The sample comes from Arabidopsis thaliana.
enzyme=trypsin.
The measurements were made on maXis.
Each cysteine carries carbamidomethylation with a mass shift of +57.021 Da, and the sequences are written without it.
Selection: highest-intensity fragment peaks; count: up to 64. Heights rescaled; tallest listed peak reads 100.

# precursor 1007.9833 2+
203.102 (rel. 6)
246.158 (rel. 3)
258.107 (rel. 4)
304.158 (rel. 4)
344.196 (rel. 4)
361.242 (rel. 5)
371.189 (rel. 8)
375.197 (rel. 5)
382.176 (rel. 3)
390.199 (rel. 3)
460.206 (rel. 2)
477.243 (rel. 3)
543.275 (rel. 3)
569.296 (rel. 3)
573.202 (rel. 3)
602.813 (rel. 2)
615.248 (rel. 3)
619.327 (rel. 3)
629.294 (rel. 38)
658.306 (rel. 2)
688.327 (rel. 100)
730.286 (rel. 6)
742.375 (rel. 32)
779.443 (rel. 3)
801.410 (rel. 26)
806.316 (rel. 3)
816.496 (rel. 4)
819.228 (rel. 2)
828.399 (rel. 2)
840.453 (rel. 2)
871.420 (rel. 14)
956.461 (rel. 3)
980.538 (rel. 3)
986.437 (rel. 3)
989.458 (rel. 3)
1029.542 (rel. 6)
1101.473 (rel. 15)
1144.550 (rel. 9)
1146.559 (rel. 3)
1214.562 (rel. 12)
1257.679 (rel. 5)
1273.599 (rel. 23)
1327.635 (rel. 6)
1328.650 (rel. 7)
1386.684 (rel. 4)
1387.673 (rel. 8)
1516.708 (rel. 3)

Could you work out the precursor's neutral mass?
2013.952 Da [(m/z − 1.00728) × 2].

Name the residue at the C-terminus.
R, arginine.

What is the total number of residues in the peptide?
17 residues in total.

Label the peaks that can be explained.
258.107: internal-QE | 304.158: y2 | 344.196: a3 | 375.197: y3 | 629.294: b5 | 688.327: y6 | 742.375: b6 | 801.410: y7 | 871.420: b7 | 986.437: b8 | 1101.473: b9 | 1144.550: y10 | 1214.562: b10 | 1273.599: y11 | 1327.635: b11 | 1386.684: y12

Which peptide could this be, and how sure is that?
[Gln->pyro-Glu]-QFIQELEDDILPSEAER, very strong, 99%

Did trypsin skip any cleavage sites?
Zero missed sites.

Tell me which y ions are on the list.
y2, y3, y6, y7, y10, y11 and y12.

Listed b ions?
b5, b6, b7, b8, b9, b10 and b11.

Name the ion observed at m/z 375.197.
mz=375.197; ion=y3; description=the last 3 residues (AER), charge 1+